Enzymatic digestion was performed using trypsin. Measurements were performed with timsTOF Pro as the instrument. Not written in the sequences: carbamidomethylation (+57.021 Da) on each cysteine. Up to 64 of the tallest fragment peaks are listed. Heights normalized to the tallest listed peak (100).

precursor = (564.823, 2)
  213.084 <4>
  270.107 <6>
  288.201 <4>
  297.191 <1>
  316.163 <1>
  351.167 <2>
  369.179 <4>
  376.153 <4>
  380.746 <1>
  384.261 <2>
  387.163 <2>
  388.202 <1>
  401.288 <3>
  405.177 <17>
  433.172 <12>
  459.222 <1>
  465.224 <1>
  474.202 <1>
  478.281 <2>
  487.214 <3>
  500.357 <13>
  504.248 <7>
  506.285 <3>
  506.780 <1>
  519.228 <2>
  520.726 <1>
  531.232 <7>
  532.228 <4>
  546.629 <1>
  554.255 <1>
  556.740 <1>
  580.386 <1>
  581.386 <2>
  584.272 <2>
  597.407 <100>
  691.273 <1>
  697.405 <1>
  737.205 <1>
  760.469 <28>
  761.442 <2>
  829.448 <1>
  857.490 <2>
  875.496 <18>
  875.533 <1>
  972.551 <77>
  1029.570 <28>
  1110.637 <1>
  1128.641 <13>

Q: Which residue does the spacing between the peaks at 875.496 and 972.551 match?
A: Gap: 97.055 | Match: proline (P) | Residue mass: 97.053

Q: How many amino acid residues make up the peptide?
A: A total of 10 residues.

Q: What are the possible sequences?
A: VGPDYPVIIR [0.99]

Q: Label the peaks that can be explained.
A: 597.407 [y5+], 972.551 [y8+], 760.469 [y6+], 1029.570 [y9+], 875.496 [y7+], 1128.641 [precursor+], 500.357 [y4+], 433.172 [int(GPDY)], 270.107 [int(GPD)], 288.201 [y2+], 369.179 [b4+], 376.153 [int(PDY)], 401.288 [y3+], 506.285 [y9-H2O++], 857.490 [y7-H2O+], 384.261 [y3-NH3+], 351.167 [b4-H2O+], 580.386 [y5-NH3+], 506.780 [y9-NH3++], 380.746 [y6++]

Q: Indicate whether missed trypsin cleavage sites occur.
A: None were missed.